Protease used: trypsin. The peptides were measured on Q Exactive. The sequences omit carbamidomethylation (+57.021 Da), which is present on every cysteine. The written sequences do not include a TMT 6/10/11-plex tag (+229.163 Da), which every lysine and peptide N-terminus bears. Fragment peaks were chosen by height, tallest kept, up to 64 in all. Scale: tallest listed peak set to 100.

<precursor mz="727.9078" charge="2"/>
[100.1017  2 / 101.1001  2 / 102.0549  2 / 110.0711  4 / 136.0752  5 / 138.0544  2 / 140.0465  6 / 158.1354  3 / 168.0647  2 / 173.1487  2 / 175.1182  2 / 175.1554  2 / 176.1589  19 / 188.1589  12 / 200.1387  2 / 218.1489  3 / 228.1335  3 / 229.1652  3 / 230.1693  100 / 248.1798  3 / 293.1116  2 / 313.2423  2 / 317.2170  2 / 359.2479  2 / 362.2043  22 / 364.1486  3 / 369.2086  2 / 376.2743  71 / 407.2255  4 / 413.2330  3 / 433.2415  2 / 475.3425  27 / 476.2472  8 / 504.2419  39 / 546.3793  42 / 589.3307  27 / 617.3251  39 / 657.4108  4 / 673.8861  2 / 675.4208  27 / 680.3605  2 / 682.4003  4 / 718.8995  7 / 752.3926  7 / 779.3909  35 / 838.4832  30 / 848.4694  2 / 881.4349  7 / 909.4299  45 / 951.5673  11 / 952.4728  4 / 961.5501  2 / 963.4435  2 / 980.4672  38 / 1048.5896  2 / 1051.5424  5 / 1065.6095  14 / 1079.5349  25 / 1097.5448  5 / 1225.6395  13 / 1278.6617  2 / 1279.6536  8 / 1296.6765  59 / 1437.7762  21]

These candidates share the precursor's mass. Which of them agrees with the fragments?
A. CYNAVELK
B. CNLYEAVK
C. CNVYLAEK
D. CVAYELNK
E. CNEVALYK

The answer is B, CNLYEAVK.

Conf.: almost certain, 99%
What each peak is:
102.0549 E immonium
136.0752 Y immonium
200.1387 int. NL-CO
228.1335 int. NL
230.1693 cleaved tag
293.1116 int. YE
359.2479 y1-NH3
362.2043 a1
364.1486 int. YEA
376.2743 y1
475.3425 y2
476.2472 a2
504.2419 b2
546.3793 y3
589.3307 a3
617.3251 b3
657.4108 y4-H2O
675.4208 y4
718.8995 parent-H2O^2
838.4832 y5
881.4349 a5
909.4299 b5
951.5673 y6
952.4728 a6
963.4435 b6-NH3
980.4672 b6
1048.5896 y7-NH3
1051.5424 a7
1065.6095 y7
1079.5349 b7